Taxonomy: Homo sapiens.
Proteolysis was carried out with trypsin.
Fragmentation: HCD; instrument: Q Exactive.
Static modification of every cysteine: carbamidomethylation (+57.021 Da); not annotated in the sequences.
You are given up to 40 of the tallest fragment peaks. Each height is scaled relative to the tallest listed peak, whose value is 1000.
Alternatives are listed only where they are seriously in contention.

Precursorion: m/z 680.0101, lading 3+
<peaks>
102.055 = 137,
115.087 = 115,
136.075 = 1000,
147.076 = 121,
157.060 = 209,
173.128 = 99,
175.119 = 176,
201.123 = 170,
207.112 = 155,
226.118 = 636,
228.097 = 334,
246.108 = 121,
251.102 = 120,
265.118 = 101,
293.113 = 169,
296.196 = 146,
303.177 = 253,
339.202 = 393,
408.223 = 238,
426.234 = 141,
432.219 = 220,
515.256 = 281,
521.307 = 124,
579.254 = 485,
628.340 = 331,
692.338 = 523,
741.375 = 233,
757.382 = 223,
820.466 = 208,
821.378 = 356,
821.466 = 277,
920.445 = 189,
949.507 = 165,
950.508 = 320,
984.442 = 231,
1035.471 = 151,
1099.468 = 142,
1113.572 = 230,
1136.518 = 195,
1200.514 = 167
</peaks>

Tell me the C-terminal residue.
That is arginine (R).

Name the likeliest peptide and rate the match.
LSIPQLSVTDYEIM(ox)EQR
Assignment confidence: high, 99%

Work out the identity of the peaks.
102.055 (immonium E), 136.075 (immonium Y), 173.128 (a2+), 175.119 (y1+), 201.123 (b2+), 226.118 (internal PQ), 265.118 (internal YE-CO), 293.113 (internal YE), 296.196 (b3-H2O+), 303.177 (y2+), 339.202 (internal IPQ), 426.234 (internal SIPQ), 432.219 (y3+), 515.256 (y4-CH4SO+), 521.307 (b5-H2O+), 579.254 (y4+), 628.340 (y5-CH4SO+), 692.338 (y5+), 757.382 (y6-CH4SO+), 821.378 (y6+), 920.445 (y7-CH4SO+), 984.442 (y7+), 1035.471 (y8-CH4SO+), 1099.468 (y8+), 1136.518 (y9-CH4SO+), 1200.514 (y9+)

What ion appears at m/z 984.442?
The ion y7+ accounts for m/z 984.442: the last 7 residues (YEIMEQR), charge 1+.

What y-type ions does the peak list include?
y1, y2, y3, y4, y5, y6, y7, y8 and y9.

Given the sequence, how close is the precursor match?
The error is -0.2 ppm, given a calculated m/z of 680.0102.